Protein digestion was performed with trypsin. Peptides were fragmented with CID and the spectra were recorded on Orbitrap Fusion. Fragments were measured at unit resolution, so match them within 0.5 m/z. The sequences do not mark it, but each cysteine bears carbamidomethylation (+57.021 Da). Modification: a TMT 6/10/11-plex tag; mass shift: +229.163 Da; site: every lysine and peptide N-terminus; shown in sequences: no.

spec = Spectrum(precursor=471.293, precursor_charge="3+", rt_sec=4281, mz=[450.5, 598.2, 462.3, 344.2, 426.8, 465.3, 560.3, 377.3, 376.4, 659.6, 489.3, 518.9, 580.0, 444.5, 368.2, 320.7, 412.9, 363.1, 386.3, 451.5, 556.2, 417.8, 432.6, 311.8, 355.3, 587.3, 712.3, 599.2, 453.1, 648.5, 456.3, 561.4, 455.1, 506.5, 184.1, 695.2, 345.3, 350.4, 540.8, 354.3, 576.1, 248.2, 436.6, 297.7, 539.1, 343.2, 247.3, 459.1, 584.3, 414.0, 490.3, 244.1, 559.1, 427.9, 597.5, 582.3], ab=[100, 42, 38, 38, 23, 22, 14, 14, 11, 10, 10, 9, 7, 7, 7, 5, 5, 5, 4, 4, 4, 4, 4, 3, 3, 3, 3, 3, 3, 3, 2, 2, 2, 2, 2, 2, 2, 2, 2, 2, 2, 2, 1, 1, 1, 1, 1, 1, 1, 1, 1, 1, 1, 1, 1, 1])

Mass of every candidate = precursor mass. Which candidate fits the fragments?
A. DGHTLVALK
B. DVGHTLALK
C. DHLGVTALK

The answer is DGHTLVALK, option A. b and y ions matched to peaks: 12 for A, 9 for B and 8 for C.

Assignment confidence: 0.99
Assignments: b4^2 at 320.7, y1 at 376.4, b5^2 at 377.3, b6^2 at 426.8, b7^2 at 462.3, parent-H2O^3 at 465.3, y2 at 489.3, y2+i at 490.3, b8^2 at 518.9, y3 at 560.3, y3+i at 561.4, y4 at 659.6